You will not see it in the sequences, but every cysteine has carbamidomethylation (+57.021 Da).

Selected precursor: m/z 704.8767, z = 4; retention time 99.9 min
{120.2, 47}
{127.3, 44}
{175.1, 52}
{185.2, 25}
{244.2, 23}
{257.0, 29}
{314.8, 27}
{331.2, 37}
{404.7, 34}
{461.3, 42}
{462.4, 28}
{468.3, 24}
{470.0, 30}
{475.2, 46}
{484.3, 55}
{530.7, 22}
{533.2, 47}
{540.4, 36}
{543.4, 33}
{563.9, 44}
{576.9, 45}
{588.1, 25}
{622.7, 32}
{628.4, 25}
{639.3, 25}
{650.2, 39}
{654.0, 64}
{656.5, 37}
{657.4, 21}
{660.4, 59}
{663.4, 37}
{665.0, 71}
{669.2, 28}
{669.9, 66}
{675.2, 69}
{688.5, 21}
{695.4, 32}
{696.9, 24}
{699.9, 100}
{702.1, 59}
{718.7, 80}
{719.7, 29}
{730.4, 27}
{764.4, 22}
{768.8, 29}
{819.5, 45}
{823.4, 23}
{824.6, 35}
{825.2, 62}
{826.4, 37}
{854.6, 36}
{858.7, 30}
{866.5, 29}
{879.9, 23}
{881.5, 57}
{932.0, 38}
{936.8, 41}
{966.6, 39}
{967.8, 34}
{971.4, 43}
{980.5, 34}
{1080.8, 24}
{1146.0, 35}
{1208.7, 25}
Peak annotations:
y(5) 663.4
y(7) +GV 819.5
y(8) +F 966.6
y(9)(2+) +I 540.4
y(10) +E 1208.7
y(11)(2+) +Q 669.2
y(14)(2+) +LVV 824.6
y(15)(3+) +I 588.1
y(17)(2+) +PT 980.5
y(17)(3+) 654.0
b(22)(2+) 1146.0
b(2)-H2O 185.2
a(2) 175.1
imm. F 120.2
Rank 1: AMPAEGGPFPTILVVQEIFGVHEHIK
Probability correct: 0.90
Other contenders: n/a
Mods: none; Molecular formula: C131H202N32O35S; Calculated mass: 2815.4731 Da; Mass error: +1.6 ppm; Intensity explained: 21%; Bonds covered: 10 of 25; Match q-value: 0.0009; Source protein: Carboxymethylenebutenolidase (Mchl_2140, B7KXB3); Residues: 70-95; Neutral mass: 2815.478 Da; Residues the ladder does not order: A1-F9, P10-T11, L13-V15, G20-V21, E23-K26

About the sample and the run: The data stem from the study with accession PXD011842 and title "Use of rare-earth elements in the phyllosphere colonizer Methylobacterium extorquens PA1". Material from Methylorubrum extorquens PA1 was analysed. The sample: strain: PA1; material: bacterial cells; setting: in planta (Arabidopsis thaliana phyllosphere). Cleavage enzyme: trypsin. The mass spectrometer used was Orbitrap Fusion, with HCD as the fragmentation method. Expect fragment mass errors of up to 0.5 m/z.